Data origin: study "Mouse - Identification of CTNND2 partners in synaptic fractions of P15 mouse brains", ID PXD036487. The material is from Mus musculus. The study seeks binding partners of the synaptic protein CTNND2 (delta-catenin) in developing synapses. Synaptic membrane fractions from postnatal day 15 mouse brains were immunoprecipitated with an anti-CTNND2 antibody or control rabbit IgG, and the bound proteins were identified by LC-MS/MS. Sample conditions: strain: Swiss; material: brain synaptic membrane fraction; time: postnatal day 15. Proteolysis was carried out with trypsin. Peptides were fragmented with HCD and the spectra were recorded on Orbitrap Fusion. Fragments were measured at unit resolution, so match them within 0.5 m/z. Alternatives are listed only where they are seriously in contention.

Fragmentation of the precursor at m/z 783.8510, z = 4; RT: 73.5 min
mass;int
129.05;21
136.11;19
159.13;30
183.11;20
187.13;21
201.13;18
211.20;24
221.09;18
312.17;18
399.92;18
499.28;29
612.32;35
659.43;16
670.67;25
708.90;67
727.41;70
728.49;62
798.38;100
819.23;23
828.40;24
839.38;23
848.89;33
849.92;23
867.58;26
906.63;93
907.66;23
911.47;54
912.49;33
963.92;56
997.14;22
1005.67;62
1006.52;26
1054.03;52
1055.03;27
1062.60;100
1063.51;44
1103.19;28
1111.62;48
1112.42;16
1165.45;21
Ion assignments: 659.43 -> y_5, 906.63 -> y_14++, 963.92 -> y_15++ +D, 1111.62 -> y_17++ +NT(ph), 499.28 -> b_5, 612.32 -> b_6 +L, 727.41 -> b_7 +D, 798.38 -> b_8 +A, 399.92 -> b_8++, 911.47 -> b_9 +L, 1005.67 -> y_16-H3PO4++, 1062.60 -> y_17-H3PO4++, 129.05 -> a_1, 848.89 -> y_13++ or b_16-H3PO4++, 136.11 -> immonium Y, 159.13 -> immonium W, 912.49 -> b_9 M+1
Plausible peptides:
* RSLAALDALNT(ph)DDENDEEEYEAWKVR (prob. 0.80)
Neutral mass: 3131.375 Da